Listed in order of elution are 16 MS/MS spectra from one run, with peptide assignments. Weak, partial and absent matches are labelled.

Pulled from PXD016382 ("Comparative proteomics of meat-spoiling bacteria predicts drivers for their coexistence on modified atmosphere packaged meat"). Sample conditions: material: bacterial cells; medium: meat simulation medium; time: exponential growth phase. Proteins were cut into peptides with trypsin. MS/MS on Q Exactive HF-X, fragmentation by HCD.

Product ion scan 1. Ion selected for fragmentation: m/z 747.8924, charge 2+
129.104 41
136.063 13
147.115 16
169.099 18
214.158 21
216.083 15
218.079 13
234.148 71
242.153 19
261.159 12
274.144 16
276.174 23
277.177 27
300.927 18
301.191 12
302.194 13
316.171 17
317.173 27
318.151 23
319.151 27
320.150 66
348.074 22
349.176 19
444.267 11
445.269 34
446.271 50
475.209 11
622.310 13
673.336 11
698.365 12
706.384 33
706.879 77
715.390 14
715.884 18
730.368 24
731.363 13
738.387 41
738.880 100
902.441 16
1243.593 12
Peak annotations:
| m/z | ion |
|---|---|
| 147.115 | y1 +K |
| 234.148 | y2 +S |
| 349.176 | y3 +D |
| 242.153 | b2 +QL |
| 129.104 | y1-H2O |
| 316.171 | b6-H2O^2 |
| 622.310 | b11-NH3^2 |
| 214.158 | a2 |
| 715.390 | prec-CH4SO^2 |
| 738.387 | prec-H2O^2 |
| 738.880 | prec-NH3^2 |
Candidates, best first:
* QLVNHGHIM(+15.99)VDSK selected as M+1: 75%

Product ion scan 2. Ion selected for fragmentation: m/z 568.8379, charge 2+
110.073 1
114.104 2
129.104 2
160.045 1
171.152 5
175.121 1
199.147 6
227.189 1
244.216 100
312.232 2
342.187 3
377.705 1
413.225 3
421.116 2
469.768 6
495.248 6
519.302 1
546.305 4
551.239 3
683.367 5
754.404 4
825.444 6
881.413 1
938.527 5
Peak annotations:
| m/z | ion |
|---|---|
| 175.121 | y1 +R |
| 546.305 | y5 |
| 683.367 | y6 +H |
| 342.187 | y6^2 |
| 754.404 | y7 +A |
| 377.705 | y7^2 |
| 825.444 | y8 +A |
| 413.225 | y8^2 |
| 938.527 | y9 +I |
| 469.768 | y9^2 |
| 519.302 | y10^2 +V |
| 199.147 | b2 +VV |
| 312.232 | b3 +I |
| 171.152 | a2 |
| 110.073 | imm. H |
Candidates, best first:
* VVIAAHGNSLR: 99%

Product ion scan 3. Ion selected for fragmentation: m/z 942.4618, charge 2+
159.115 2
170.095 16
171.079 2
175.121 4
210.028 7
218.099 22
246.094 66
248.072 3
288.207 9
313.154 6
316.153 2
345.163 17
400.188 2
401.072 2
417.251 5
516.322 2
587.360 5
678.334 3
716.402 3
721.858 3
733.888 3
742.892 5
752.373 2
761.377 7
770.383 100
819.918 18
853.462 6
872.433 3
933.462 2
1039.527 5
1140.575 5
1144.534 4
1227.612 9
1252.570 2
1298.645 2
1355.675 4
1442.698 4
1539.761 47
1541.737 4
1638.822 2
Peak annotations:
| m/z | ion |
|---|---|
| 175.121 | y1 +R |
| 288.207 | y2 +L |
| 417.251 | y3 +E |
| 516.322 | y4 +V |
| 587.360 | y5 +A |
| 716.402 | y6 +E |
| 853.462 | y7 +H |
| 1039.527 | y9 +GE |
| 1140.575 | y10 +T |
| 1227.612 | y11 +S |
| 1298.645 | y12 +A |
| 1355.675 | y13 +G |
| 678.334 | y13^2 |
| 1442.698 | y14 +S |
| 721.858 | y14^2 |
| 1539.761 | y15 +P |
| 770.383 | y15^2 |
| 1638.822 | y16 +V |
| 819.918 | y16^2 |
| 246.094 | b2 +(+57.02)-GM |
| 345.163 | b3 +V |
| 761.377 | y15-H2O^2 |
| 218.099 | a2 |
| 933.462 | prec-H2O^2 |
| 313.154 | internal PSGA |
| 400.188 | internal PSGAS |
Candidates, best first:
* (+57.02)-GMVPSGASTGEHEAVELR: 70%

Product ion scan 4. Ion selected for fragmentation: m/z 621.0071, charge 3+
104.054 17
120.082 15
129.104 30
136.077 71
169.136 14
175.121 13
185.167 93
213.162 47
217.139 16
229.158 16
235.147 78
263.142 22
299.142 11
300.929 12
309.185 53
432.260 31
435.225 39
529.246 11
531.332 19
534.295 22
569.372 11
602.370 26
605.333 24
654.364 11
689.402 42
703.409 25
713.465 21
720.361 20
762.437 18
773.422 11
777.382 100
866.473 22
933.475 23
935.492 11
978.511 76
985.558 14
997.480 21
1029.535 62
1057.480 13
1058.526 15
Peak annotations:
| m/z | ion |
|---|---|
| 435.225 | y4 |
| 534.295 | y5 +V |
| 605.333 | y6 +A |
| 720.361 | y7 +D |
| 777.382 | y8 +G |
| 933.475 | y10 +GV |
| 569.372 | b5 |
| 985.558 | b9 |
| 129.104 | y1-H2O |
| 104.054 | imm. M |
Candidates, best first:
* IDKIVLN(+0.98)MGVGDAVSNSK: 70%
* IDKIVLNMGVGDAVSNSK selected as M+1: 15%
Either deamidation, or the instrument picked a heavier isotope.
Organism: Leuconostoc gelidum

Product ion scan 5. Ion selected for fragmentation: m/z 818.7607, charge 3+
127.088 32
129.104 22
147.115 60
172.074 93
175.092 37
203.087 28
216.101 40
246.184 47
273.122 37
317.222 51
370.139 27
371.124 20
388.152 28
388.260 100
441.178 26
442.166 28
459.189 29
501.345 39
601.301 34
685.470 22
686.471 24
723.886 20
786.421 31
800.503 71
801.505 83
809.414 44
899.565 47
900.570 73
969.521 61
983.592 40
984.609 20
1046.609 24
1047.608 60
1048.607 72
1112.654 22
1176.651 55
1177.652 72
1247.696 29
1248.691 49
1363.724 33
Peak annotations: none
Candidates, best first: unidentified

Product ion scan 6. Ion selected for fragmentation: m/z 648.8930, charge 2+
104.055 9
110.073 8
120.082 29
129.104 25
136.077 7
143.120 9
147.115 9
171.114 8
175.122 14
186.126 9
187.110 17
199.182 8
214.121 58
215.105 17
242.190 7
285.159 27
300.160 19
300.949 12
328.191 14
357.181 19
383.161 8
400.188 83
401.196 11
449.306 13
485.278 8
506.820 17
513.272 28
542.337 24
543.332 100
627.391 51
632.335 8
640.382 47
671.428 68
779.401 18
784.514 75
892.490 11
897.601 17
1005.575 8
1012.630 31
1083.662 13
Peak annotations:
| m/z | ion |
|---|---|
| 175.122 | y1 +R |
| 543.332 | y5 |
| 671.428 | y6 +K |
| 784.514 | y7 +I |
| 897.601 | y8 +I |
| 449.306 | y8^2 |
| 1012.630 | y9 +D |
| 506.820 | y9^2 |
| 1083.662 | y10 +A |
| 542.337 | y10^2 |
| 214.121 | b2 +(+43.01)-GL |
| 285.159 | b3 +A |
| 400.188 | b4 +D |
| 513.272 | b5 +I |
| 186.126 | a2 |
| 485.278 | a5 |
| 640.382 | prec-NH3^2 |
| 242.190 | internal IK |
| 300.160 | internal LAD |
Candidates, best first:
* (+43.01)-GLADIIKPALSR: 75%

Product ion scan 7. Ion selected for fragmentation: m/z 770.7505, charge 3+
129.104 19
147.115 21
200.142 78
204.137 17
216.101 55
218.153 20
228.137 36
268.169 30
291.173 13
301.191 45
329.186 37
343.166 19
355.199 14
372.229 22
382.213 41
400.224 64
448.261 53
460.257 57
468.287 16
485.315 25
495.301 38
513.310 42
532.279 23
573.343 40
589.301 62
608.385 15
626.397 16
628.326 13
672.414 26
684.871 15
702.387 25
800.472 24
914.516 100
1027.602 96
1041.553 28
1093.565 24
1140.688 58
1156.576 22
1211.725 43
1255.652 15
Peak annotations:
| m/z | ion |
|---|---|
| 147.115 | y1 +K |
| 204.137 | y2 +G |
| 291.173 | y3 +S |
| 532.279 | y6 +PSG |
| 589.301 | y7 +G |
| 702.387 | y8 +L |
| 1041.553 | y20^2 |
| 228.137 | b2 +NI |
| 343.166 | b3 +D |
| 129.104 | y1-H2O |
| 200.142 | a2 |
| 268.169 | internal LGP |
| 355.199 | internal LGPS |
Candidates, best first:
* NIDLELEAGKFYTLLGPSGSGK selected as M+1: 90%

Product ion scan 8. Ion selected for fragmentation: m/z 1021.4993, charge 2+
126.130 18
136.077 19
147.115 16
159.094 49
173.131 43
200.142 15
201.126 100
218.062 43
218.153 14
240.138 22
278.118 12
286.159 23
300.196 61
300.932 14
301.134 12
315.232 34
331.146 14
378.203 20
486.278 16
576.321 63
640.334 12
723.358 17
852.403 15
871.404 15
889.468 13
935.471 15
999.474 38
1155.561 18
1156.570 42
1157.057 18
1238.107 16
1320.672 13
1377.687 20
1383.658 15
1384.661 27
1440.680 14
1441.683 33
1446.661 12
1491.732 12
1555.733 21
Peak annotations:
| m/z | ion |
|---|---|
| 147.115 | y1 +K |
| 218.153 | y2 +A |
| 576.321 | y5 +PNF |
| 723.358 | y6 +M(+15.99) |
| 852.403 | y7 +E |
| 999.474 | y8 +F |
| 1155.561 | y10 +GV |
| 1383.658 | y12 +PM |
| 1440.680 | y13 +G |
| 871.404 | y15^2 +WN(+0.98) |
| 201.126 | b2 +TV |
| 300.196 | b3 +V |
| 486.278 | b4 +W |
| 200.142 | y2-H2O |
| 935.471 | y8-CH4SO |
| 173.131 | a2 |
| 286.159 | internal VW |
| 159.094 | imm. W |
| 1156.570 | y10 M+1 |
| 1384.661 | y12 M+1 |
| 1441.683 | y13 M+1 |
Candidates, best first:
* TVVWN(+0.98)GPMGVFEM(+15.99)PNFAK selected as M+1: 90%

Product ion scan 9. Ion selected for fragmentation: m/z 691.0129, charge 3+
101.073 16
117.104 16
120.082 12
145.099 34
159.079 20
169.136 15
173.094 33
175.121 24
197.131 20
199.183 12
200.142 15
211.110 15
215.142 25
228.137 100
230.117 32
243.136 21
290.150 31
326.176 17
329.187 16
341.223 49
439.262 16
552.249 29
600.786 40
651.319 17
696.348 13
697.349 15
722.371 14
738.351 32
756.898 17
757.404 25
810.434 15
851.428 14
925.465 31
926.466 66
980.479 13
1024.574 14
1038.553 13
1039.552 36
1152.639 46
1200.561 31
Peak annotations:
| m/z | ion |
|---|---|
| 175.121 | y1 +R |
| 290.150 | y2 +D |
| 552.249 | y4 +FD |
| 651.319 | y5 +V |
| 738.351 | y6 +S |
| 1200.561 | y10 |
| 600.786 | y10^2 |
| 173.094 | b2 +TA |
| 145.099 | a2 |
| 329.187 | internal AGSI |
| 101.073 | imm. Q |
| 120.082 | imm. F |
Candidates, best first:
* TAEQAGSIIPVEISVFDDR with an aluminium ion in place of three protons (+23.958 Da); the site is not settled: 40%

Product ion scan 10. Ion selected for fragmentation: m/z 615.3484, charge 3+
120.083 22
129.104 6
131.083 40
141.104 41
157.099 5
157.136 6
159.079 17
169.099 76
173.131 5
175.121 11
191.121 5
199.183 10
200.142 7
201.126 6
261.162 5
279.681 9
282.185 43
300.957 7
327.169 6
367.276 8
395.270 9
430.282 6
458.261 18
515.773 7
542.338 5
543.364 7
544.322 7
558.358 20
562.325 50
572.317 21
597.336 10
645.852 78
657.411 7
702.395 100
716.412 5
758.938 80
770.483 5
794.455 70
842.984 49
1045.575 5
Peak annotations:
| m/z | ion |
|---|---|
| 175.121 | y1 +R |
| 558.358 | y5 |
| 279.681 | y5^2 |
| 458.261 | y8^2 +EID |
| 515.773 | y9^2 +D |
| 572.317 | y10^2 +I |
| 645.852 | y11^2 +F |
| 702.395 | y12^2 +I |
| 758.938 | y13^2 +I |
| 794.455 | y14^2 +A |
| 842.984 | y15^2 +P |
| 562.325 | y15^3 |
| 159.079 | b2 +SA |
| 327.169 | b4 +PA |
| 131.083 | a2 |
| 129.104 | internal VG-CO |
| 141.104 | internal AP-CO |
| 157.099 | internal VG |
| 169.099 | internal AP |
| 261.162 | internal IF |
| 282.185 | internal PAI |
| 395.270 | internal PAII |
| 542.338 | internal PAIIF |
| 120.083 | imm. F |
Candidates, best first:
* SAPAIIFIDEIDAVGRR selected as M+1: 99%

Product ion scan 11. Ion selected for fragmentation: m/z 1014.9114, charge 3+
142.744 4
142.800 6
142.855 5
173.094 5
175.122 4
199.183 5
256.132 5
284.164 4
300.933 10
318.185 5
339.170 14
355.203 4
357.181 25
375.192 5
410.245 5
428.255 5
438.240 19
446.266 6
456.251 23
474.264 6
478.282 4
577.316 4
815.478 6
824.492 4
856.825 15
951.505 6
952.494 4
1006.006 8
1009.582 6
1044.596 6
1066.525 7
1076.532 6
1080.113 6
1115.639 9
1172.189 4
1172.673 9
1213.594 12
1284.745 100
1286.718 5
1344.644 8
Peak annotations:
| m/z | ion |
|---|---|
| 175.122 | y1 +R |
| 1044.596 | y19^2 |
| 1080.113 | y20^2 +A |
| 1115.639 | y21^2 +A |
| 1172.189 | y22^2 +L |
| 1284.745 | y25^2 +PGA |
| 173.094 | b2 +TA |
| 375.192 | b4 +TT |
| 474.264 | b5 +V |
| 815.478 | y15-NH3^2 |
| 256.132 | b3-H2O |
| 357.181 | b4-H2O |
| 456.251 | b5-H2O |
| 446.266 | a5 |
| 355.203 | internal TVPG |
| 410.245 | internal PGALA |
Candidates, best first:
* TATTVPGALAAAQEIGYPVLIRPSYVLGGR selected as M+1: 60%

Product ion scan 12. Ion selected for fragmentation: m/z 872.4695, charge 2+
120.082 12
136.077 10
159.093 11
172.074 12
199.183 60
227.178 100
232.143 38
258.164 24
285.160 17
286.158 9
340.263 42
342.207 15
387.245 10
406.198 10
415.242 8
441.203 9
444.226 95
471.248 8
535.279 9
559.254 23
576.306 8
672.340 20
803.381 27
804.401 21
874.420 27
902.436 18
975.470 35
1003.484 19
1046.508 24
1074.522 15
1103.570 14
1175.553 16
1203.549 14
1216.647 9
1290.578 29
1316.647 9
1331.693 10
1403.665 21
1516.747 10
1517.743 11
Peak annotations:
| m/z | ion |
|---|---|
| 232.143 | y2 +GR |
| 444.226 | y4 +PD |
| 559.254 | y5 +D |
| 672.340 | y6 +L |
| 803.381 | y7 +M |
| 874.420 | y8 +A |
| 975.470 | y9 +T |
| 1046.508 | y10 +A |
| 1175.553 | y11 +E |
| 1290.578 | y12 +D |
| 1403.665 | y13 +L |
| 1516.747 | y14 +I |
| 227.178 | b2 +II |
| 340.263 | b3 +I |
| 199.183 | a2 |
| 342.207 | internal ILD |
| 441.203 | internal LDPD |
| 471.248 | internal ILDE |
| 1517.743 | y14 M+1 |
Candidates, best first:
* IIILDEATAMLDPDGR selected as M+1: 99%

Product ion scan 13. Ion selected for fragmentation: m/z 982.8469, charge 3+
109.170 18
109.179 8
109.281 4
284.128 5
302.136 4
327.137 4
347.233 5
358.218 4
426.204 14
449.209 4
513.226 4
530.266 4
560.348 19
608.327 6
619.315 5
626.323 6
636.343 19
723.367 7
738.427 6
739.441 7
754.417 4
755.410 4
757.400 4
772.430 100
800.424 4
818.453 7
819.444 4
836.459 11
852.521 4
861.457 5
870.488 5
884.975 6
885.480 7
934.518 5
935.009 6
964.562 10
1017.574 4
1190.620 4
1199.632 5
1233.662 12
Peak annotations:
| m/z | ion |
|---|---|
| 884.975 | y18^2 |
| 302.136 | b3 +ATE |
| 449.209 | b4 +F |
| 1190.620 | y24-NH3^2 |
| 284.128 | b3-H2O |
| 530.266 | b5-H2O |
| 885.480 | y18^2 M+1 |
Candidates, best first:
* ATEFVQNGMVVGIGSGSTIAHVIDSLGER selected as M+2: 35%
* ATEFVQN(+0.98)GMVVGIGSGSTIAHVIDSLGER selected as M+1: 5%
Either deamidation, or the instrument picked a heavier isotope.

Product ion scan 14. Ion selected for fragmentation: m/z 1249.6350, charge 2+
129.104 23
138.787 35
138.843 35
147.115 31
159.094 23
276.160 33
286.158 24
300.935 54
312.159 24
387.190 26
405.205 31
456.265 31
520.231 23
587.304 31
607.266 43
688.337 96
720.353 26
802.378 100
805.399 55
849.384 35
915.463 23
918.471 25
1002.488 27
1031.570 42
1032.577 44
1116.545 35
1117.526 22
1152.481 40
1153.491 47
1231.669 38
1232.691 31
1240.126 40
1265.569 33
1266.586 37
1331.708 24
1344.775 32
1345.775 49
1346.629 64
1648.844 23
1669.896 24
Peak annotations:
| m/z | ion |
|---|---|
| 147.115 | y1 +K |
| 276.160 | y2 +E |
| 405.205 | y3 +E |
| 520.231 | y4 +D |
| 607.266 | y5 +S |
| 720.353 | y6 +L |
| 849.384 | y7 +E |
| 1152.481 | y10 +GMD |
| 1265.569 | y11 +L |
| 805.399 | b6 |
| 918.471 | b7 +I |
| 1031.570 | b8 +I |
| 1231.669 | b10 +SI |
| 1344.775 | b11 +L |
| 129.104 | y1-H2O |
| 387.190 | y3-H2O |
| 1240.126 | prec-NH3^2 |
| 1032.577 | b8 M+1 |
| 1153.491 | y10 M+1 |
| 1345.775 | b11 M+1 |
Candidates, best first:
* YRELQDIISILGMDELSDEEK selected as M+2: 99%

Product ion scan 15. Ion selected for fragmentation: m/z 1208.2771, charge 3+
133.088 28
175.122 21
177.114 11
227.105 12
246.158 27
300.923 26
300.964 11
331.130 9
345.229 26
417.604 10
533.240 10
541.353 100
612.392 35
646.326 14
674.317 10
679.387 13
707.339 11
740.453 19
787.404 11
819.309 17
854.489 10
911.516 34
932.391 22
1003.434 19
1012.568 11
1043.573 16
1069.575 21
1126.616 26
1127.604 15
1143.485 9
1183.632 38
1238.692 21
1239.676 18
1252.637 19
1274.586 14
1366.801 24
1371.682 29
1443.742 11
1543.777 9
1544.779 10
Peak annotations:
| m/z | ion |
|---|---|
| 175.122 | y1 +R |
| 246.158 | y2 +A |
| 345.229 | y3 +V |
| 541.353 | y5 +PV |
| 612.392 | y6 +A |
| 740.453 | y8 +GA |
| 854.489 | y9 +N |
| 911.516 | y10 +G |
| 1012.568 | y11 +T |
| 1069.575 | y12 +G |
| 1126.616 | y13 +G |
| 1183.632 | y14 +G |
| 1371.682 | y16 +GM |
| 1543.777 | y18 +TA |
| 819.309 | b8 |
| 932.391 | b9 +I |
| 1003.434 | b10 +A |
| 1274.586 | b13 +SAI |
| 1143.485 | b12-H2O |
| 331.130 | internal SGAD |
| 1544.779 | y18 M+1 |
Candidates, best first:
* AAEESSEDIASAISGADM(+15.99)IVITAGMGGGTGNGAAPVVAR selected as M+3: 90%

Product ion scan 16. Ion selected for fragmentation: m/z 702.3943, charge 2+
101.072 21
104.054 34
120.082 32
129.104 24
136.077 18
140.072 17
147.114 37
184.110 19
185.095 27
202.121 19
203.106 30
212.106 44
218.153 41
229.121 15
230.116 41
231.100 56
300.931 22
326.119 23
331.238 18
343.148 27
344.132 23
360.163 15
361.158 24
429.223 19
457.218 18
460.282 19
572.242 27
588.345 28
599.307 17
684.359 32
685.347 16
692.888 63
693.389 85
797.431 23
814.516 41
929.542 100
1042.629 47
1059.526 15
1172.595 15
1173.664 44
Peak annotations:
| m/z | ion |
|---|---|
| 147.114 | y1 +K |
| 218.153 | y2 +A |
| 331.238 | y3 +I |
| 460.282 | y4 +E |
| 588.345 | y5 +Q |
| 814.516 | y7 +IL |
| 929.542 | y8 +D |
| 1042.629 | y9 +I |
| 1173.664 | y10 +M |
| 230.116 | b2 +QT |
| 361.158 | b3 +M |
| 129.104 | y1-H2O |
| 212.106 | b2-H2O |
| 343.148 | b3-H2O |
| 344.132 | b3-NH3 |
| 457.218 | b4-NH3 |
| 572.242 | b5-NH3 |
| 797.431 | b7-H2O |
| 101.072 | a1 |
| 202.121 | a2 |
| 692.888 | prec-H2O^2 |
| 229.121 | internal ID |
| 360.163 | internal MID |
| 104.054 | imm. M |
| 693.389 | prec-H2O^2 M+1 |
Candidates, best first:
* QTMIDILQEIAK selected as M+1: 99%
Organism: Leuconostoc gelidum